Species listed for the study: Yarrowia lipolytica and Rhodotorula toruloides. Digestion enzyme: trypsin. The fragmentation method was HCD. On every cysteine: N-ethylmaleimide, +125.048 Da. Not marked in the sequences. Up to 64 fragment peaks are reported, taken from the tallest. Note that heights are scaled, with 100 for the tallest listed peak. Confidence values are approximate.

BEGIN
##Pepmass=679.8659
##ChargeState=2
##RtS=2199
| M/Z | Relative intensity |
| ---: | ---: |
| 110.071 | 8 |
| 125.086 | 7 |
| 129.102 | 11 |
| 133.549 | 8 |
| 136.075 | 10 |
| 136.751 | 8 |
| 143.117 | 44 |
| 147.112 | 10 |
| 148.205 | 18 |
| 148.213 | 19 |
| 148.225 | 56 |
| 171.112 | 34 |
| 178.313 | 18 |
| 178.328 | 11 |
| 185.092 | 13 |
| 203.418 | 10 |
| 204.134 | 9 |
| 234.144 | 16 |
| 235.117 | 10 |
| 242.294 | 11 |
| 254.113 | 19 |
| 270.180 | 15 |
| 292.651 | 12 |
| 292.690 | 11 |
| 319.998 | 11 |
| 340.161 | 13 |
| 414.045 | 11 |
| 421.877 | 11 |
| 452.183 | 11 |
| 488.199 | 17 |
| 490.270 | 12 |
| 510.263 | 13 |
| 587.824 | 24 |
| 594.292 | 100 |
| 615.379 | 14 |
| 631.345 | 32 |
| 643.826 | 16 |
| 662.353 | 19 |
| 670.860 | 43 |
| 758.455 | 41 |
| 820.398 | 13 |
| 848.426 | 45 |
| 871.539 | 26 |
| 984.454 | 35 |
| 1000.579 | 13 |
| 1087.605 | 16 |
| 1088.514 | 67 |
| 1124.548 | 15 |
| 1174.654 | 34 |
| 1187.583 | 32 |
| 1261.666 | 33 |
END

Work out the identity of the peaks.
- y1, 147.11
- y2, 234.14
- y7, 758.46
- y8, 871.54
- y9, 1000.58
- y10, 1087.61
- y11, 1174.65
- y11^2, 587.82
- y12, 1261.67
- y12^2, 631.35
- b2, 185.09
- b5, 488.20
- y1-H2O, 129.10
- b3-H2O, 254.11
- precursor-H2O^2, 670.86

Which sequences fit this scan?
PSSSEITIRGPSK
Confidence: confident

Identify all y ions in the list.
y1, y2, y7, y8, y9, y10, y11 and y12.

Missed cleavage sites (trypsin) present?
1, located after R9.

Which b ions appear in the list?
b2 and b5.